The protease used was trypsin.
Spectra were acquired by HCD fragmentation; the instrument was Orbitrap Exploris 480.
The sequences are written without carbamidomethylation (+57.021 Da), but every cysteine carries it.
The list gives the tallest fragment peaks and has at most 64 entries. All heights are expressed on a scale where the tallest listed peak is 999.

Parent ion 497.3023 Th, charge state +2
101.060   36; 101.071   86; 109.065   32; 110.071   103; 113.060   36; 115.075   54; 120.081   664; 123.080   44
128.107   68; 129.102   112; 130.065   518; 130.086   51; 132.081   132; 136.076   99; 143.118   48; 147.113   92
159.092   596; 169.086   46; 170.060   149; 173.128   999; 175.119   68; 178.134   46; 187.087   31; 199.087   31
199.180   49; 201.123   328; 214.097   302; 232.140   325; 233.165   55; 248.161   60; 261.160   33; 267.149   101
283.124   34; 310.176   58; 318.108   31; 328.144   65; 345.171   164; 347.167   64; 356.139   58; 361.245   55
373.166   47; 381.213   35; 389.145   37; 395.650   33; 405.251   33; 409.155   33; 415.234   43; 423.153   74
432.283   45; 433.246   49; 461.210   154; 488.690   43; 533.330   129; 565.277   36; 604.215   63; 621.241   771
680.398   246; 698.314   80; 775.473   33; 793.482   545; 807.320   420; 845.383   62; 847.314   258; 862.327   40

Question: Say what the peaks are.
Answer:
147.113 y1 +K
248.161 y2 +T
361.245 y3 +L
432.283 y4 +A
533.330 y5 +T
680.398 y6 +F
793.482 y7 +L
201.123 b2 +TV
129.102 y1-H2O
130.086 y1-NH3
775.473 y7-H2O
173.128 a2
433.246 int LFTA
120.081 Imm-F

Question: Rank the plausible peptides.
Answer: TVLFTALTK (near certain, 99%)

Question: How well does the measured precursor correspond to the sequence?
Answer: The deviation from the calculated m/z of 497.3026 is -0.6 ppm.